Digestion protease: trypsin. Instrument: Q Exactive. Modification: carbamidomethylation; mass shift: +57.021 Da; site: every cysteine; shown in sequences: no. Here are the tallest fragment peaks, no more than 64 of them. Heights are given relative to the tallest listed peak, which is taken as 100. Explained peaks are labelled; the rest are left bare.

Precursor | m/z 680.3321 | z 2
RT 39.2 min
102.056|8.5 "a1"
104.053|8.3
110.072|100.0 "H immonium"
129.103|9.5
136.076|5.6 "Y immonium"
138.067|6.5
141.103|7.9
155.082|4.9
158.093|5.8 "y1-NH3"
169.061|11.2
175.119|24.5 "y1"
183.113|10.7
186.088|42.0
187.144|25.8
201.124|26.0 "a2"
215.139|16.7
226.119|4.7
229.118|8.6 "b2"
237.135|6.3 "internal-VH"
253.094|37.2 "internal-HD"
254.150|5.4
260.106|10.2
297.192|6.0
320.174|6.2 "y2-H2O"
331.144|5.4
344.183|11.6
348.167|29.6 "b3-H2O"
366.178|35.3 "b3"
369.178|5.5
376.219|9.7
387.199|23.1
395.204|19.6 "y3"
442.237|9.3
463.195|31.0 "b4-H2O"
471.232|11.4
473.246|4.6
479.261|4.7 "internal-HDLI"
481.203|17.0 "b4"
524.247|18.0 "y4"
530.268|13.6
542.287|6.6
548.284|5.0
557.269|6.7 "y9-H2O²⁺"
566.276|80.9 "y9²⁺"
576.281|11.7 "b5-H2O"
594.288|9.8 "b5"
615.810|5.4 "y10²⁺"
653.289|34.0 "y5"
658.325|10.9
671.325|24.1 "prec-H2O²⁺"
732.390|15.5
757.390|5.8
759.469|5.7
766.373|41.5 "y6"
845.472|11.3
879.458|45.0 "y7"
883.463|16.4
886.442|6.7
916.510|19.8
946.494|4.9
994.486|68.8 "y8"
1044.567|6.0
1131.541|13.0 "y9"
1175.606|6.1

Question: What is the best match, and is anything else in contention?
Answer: EVHDLIEEGYR
Chance of being right: 99%

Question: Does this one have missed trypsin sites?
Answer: None.

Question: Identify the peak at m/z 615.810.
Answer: The peak at m/z 615.810 is assigned to y10²⁺, which represents the last 10 residues (VHDLIEEGYR), charge 2+.